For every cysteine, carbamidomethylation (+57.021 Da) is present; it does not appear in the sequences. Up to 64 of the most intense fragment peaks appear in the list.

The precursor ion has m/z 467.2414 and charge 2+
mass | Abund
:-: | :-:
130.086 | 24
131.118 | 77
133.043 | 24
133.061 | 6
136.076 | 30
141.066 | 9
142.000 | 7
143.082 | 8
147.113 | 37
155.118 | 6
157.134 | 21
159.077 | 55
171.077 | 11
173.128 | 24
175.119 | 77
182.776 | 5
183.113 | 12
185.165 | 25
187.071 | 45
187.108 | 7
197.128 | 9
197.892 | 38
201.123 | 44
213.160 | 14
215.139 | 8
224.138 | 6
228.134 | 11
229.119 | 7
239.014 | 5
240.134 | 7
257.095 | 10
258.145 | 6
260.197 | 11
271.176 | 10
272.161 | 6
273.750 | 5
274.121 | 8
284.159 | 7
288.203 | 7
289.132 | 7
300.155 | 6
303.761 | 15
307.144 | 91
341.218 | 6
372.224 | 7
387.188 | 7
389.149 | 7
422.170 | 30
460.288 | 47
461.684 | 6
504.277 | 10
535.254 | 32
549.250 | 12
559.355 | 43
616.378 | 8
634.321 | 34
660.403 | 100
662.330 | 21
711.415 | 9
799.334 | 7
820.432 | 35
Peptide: DAIVLDCK
Reliability: 99%
PTMs: only the fixed ones | Theoretical neutral mass: 932.4637 Da | Error: +4.8 ppm | Bonds covered: 6 of 7 | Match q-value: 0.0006 | From protein: Complement component 4 binding protein alpha (C4BPA, A0A3Q2HVB6) | Neutral mass: 932.468 Da
Peak annotations:
* 147.113 = y1+ +K
* 307.144 = y2+ +C
* 422.170 = y3+ +D
* 535.254 = y4+ +L
* 634.321 = y5+ +V
* 187.071 = b2+ +DA
* 300.155 = b3+ +I
* 130.086 = y1-NH3+
* 289.132 = y2-H2O+
* 159.077 = a2+
* 272.161 = a3+
* 389.149 = int. LDC
* 133.043 = C(cam) immonium
Looks chimeric with: LCTVATLR (2+), giving y1+ 175.119, b2+ 274.121, y2+ 288.203, y4+ 460.288, y5+ 559.355, y6+ 660.403, y7+ 820.432

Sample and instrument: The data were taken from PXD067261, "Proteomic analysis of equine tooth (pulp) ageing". Origin (species): Equus caballus. Enzyme: trypsin. For these measurements the instrument was Q Exactive HF.